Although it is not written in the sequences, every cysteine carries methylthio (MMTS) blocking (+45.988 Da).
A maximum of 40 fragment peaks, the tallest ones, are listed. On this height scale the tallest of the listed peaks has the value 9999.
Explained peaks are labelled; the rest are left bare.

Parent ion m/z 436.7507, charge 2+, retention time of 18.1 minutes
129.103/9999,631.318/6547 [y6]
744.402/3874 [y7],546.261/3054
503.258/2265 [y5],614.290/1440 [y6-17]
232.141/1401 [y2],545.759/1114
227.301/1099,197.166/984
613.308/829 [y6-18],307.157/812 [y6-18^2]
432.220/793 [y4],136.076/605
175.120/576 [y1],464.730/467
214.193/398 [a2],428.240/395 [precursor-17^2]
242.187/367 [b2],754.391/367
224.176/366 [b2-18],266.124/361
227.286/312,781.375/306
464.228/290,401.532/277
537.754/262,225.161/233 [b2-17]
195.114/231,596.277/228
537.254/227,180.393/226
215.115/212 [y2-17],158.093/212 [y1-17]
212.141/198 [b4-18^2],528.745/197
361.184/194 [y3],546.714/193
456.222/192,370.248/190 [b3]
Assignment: KIQAAEGR
Reliability: very high, 99%
Formula: C36H65N13O12 | Calculated monoisotopic mass: 871.4876 Da | Matched intensity: 50% | Bond coverage: 7 of 7 | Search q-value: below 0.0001 | Measured neutral mass: 871.487 Da | Residues whose order the peaks leave open: none

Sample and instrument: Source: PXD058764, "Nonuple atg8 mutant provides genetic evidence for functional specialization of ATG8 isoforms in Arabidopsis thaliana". The analysed material came from Arabidopsis thaliana. Experimental condition: strain: Col-0; material: seedlings, 7-day-old; extract: streptavidin pull-down of biotinylated proteins, on-bead trypsin digest. Proteolysis: trypsin. Instrument: Orbitrap Exploris 480 (fragmentation by HCD).